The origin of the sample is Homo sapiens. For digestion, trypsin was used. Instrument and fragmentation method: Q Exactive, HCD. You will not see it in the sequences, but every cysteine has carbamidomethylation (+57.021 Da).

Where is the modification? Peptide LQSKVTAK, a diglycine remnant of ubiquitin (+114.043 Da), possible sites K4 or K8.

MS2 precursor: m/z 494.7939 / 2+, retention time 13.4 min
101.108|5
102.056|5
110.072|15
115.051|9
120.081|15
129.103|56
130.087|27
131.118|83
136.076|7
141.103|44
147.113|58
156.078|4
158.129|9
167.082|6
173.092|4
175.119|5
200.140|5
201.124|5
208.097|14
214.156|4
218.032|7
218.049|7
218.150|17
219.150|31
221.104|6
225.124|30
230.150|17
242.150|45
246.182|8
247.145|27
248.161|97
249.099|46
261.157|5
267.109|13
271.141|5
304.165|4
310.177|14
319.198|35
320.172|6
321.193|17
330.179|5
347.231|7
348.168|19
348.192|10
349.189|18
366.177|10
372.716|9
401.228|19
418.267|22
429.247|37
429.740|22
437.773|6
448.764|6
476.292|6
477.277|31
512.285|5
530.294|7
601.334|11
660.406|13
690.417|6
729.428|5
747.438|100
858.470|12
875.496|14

The site is K4, and the peptide is written LQSK[GG]VTAK. y1 at 147.113, y3 at 319.198 and y4 at 418.267 can be matched with the modification on K4, but not with it on K8.

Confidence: 99%
Ion assignments: {"101.11": "immonium K", "129.10": "y1-H2O", "130.09": "y1-NH3", "147.11": "y1", "200.14": "y2-H2O", "201.12": "y2-NH3", "214.16": "a2", "218.15": "y2", "225.12": "b2-NH3", "242.15": "b2", "319.20": "y3", "418.27": "y4", "429.25": "y7-H2O(2+)", "429.74": "y7-NH3(2+)", "530.29": "int(SK[GG]VT)", "660.41": "y5", "729.43": "y6-H2O", "747.44": "y6", "858.47": "y7-NH3", "875.50": "y7"}